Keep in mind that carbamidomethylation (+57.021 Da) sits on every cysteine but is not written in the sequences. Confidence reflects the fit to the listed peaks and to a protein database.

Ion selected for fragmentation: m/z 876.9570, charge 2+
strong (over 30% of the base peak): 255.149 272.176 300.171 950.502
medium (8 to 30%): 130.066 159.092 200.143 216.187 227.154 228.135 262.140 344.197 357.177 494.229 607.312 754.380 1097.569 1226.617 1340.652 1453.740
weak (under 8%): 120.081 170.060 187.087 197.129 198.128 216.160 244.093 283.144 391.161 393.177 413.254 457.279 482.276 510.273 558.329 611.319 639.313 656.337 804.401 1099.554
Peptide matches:
1. WLLNEFPVFITMDK	99%
Modified residues: none
Calculated monoisotopic mass: 1751.8957 Da
Intensity explained: 79%
Observed mass: 1751.899 Da
Stretches of unproven order: W1-L2, P7-V8, D13-K14
Peak annotations:
a2: 272.176
b2: 300.171
y8: 950.502
y4: 494.229
Imm-W: 159.092
y9: 1097.569
y12: 1453.740
y11: 1340.652
y6: 754.380
FPV internal: 344.197
y2: 262.140
LNE internal: 357.177
y10: 1226.617
y5: 607.312
LN internal: 228.135
NE internal: 244.093
NEF internal: 391.161
b3: 413.254
b5-NH3: 639.313
PVFI internal: 457.279
y3: 393.177
b4-NH3: 510.273
PV internal: 197.129
PVFIT internal: 558.329
Imm-F: 120.081
b5: 656.337

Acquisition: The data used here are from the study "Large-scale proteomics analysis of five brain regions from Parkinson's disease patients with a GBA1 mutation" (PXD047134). Sample organism: Homo sapiens. The sample: material: brain tissue; clinical group: idiopathic Parkinson's disease. The peptides come from proteins digested with trypsin. Data were collected with HCD fragmentation on Q Exactive HF.